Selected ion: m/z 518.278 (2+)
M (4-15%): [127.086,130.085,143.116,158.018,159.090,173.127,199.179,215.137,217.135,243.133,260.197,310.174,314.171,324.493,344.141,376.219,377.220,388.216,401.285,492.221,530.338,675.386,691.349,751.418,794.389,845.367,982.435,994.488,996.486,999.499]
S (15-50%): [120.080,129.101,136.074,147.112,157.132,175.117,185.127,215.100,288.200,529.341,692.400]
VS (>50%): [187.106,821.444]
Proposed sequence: DVEYGAILR, 99%
Formula: C46H74N12O15
Calculated monoisotopic mass: 1034.5397 Da
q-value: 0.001
Observed mass: 1034.541 Da
Residues the ladder does not order: D1-V2, G5-A6
Fragment assignments: 187.106: a2; 821.444: y7; 692.400: y6; 136.074: Imm-Y; 157.132: int. AI-CO; 529.341: y5; 215.100: b2; 175.117: y1; 288.200: y2; 185.127: int. AI; 344.141: b3; 401.285: y3

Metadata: Proteolysis was carried out with trypsin. Fragment spectra were generated by HCD and measured on Orbitrap Exploris 480.